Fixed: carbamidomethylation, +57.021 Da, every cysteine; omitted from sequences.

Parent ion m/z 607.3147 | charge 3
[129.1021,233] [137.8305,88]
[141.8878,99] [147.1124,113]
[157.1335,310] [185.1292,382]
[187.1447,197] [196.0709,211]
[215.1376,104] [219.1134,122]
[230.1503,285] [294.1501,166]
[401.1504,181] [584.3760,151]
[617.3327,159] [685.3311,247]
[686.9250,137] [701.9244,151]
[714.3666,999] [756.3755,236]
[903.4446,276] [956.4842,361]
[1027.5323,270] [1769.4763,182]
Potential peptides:
1. TIRPMDIEAIEASVM[Oxidation]K, probability 90%
Chemical formula: C77H134N20O26S2 | Theoretical neutral mass: 1818.9220 Da | Share of listed intensity explained: 48% | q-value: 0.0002 | Protein: Pyruvate dehydrogenase E1 component subunit beta, mitochondrial (Pdhb, Q9D051) | Location: 270-285 | Taxon: Mus musculus | Precursor neutral mass: 1818.922 Da
Fragment ions:
147.1124: y1
294.1501: y2
215.1376: b2
714.3666: b6
956.4842: b8
1027.5323: b9
129.1021: y1-18
230.1503: y2-64
187.1447: a2

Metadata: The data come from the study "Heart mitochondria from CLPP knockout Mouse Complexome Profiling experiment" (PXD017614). Species: Mus musculus. Sample details: material: heart mitochondria; extract: digitonin, BN-PAGE gel slices. The protease used was trypsin. Data were collected on Q Exactive. Multiply charged fragments may be listed at their singly charged m/z, since the data were charge-deconvoluted.